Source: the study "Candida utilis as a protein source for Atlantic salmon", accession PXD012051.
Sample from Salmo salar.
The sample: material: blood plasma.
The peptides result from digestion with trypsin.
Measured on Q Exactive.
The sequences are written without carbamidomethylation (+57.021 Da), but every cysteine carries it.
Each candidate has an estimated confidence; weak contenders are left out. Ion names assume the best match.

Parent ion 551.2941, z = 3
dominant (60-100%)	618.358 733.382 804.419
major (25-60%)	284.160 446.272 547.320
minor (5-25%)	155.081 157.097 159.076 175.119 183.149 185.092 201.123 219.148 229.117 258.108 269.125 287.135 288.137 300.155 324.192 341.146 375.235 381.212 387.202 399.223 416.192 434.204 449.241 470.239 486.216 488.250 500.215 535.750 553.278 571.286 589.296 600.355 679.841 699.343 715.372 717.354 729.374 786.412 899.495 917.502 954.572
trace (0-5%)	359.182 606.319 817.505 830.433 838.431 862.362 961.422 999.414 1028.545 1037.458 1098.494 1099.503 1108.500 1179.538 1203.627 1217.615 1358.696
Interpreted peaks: 175.119 = y1+ +R, 375.235 = y3+ +TV, 446.272 = y4+ +A, 547.320 = y5+ +T, 618.358 = y6+ +A, 733.382 = y7+ +D, 804.419 = y8+ +A, 917.502 = y9+ +L, 1203.627 = y12+ +GTQ, 449.241 = b4+, 715.372 = y7-H2O+, 786.412 = y8-H2O+, 899.495 = y9-H2O+, 1028.545 = y10-NH3+, 185.092 = b2-H2O+, 284.160 = b3-H2O+, 488.250 = b5-H2O+, 589.296 = b6-H2O+, 717.354 = b7-H2O+, 830.433 = b8-H2O+, 159.076 = int GT, 201.123 = int TV, 258.108 = int ADA, 269.125 = int GTQ-H2O, 287.135 = int GTQ, 300.155 = int LAD, 434.204 = int FGTQ
Interpretation: TTVFGTQLADATATVR (prob. 99%)
PTMs: none; Bond coverage: 9 of 15; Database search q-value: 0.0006; Cleavage: one end was not made by the enzyme